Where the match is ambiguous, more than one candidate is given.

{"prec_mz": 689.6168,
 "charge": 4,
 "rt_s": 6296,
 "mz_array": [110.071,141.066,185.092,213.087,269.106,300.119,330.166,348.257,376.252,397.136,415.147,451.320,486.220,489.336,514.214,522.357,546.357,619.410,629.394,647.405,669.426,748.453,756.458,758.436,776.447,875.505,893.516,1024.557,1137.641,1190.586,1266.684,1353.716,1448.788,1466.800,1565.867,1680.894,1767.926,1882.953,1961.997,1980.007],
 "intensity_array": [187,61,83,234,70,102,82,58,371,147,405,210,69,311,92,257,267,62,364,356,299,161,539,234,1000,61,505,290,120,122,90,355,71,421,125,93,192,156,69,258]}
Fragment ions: b5 = 776.447, y4 = 756.458, y5 = 893.516, y10 = 1466.800, PDSD internal = 415.147, b1 = 376.252, b4-H2O = 629.394, b4 = 647.405, y9 = 1353.716, b2 = 489.336, y3 = 669.426, y6 = 1024.557, b3 = 546.357, y15 = 1980.007, y2 = 522.357, b5-H2O = 758.436, PD internal = 213.087, y1 = 451.320, y13 = 1767.926, imm H = 110.071, a5 = 748.453, y14 = 1882.953, y11 = 1565.867, b9 = 1190.586, y7 = 1137.641, PDS internal = 300.119, y12 = 1680.894, PDSDV internal = 514.214, y8 = 1266.684, PD-CO internal = 185.092, LSE internal = 330.166, y10-H2O = 1448.788, MH internal = 269.106, y15-H2O = 1961.997, a4 = 619.410, y5-H2O = 875.505, a1 = 348.257
Interpretation: (+304.21)-AIGTEPDSDVLSEIMHSFAK(+304.21) (very strong)
Elemental formula: C109[13C]14H197N25[15N]4O39S
Monoisotopic mass: 2754.4395 Da
Precursor error: -0.5 ppm
Explained intensity: 97%
Cleavages seen: 19 of 19
Organism: Rattus norvegicus
Precursor neutral mass: 2754.438 Da

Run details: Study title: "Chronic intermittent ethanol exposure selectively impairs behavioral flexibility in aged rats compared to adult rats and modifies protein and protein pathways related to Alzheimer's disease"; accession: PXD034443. Sample: Rattus norvegicus. Conditions of this sample: material: hippocampus; time: young adult (8 weeks old at start); tmt mix: ethanol gavage and water gavage rats; fraction: 6. Protein cleavage by trypsin. Mass spectrometer: Q Exactive HF.